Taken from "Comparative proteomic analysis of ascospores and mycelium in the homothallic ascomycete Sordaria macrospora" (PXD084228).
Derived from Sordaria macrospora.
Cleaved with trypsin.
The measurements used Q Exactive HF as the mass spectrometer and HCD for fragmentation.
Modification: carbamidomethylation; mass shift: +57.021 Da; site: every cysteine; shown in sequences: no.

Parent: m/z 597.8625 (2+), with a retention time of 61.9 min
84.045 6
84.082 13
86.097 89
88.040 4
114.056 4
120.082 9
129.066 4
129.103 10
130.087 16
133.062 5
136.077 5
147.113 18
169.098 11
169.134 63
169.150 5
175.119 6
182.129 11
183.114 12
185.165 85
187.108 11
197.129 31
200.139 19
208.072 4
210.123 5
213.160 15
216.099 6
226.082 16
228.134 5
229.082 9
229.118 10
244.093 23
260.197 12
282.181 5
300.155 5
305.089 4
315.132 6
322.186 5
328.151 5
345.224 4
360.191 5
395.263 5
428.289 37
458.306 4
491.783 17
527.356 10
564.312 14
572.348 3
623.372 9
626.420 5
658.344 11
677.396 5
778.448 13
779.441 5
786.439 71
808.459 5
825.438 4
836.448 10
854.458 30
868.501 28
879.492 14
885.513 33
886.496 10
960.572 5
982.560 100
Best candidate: LVPVYVELLK + a sodium ion in place of a proton (+21.982 Da) (site open) (0.90)
Protein match: 5-methyltetrahydropteroyltriglutamate--homocysteine S-methyltransferase (SMACR_05345, A0A8S8ZWH3); Taxon: Sordaria macrospora; Neutral mass: 1193.710 Da
Matched peaks: 147.113 -> y1 | 260.197 -> y2 | 623.372 -> y5 | 786.439 -> y6 | 885.513 -> y7 | 982.560 -> y8 | 491.783 -> y8²⁺ | 213.160 -> b2 | 572.348 -> b5 | 129.103 -> y1-H2O | 130.087 -> y1-NH3 | 185.165 -> a2 | 169.134 -> int(VP-CO) | 197.129 -> int(VP) | 360.191 -> int(PVY) | 84.082 -> imm K-NH3 | 86.097 -> imm L/I | 136.077 -> imm Y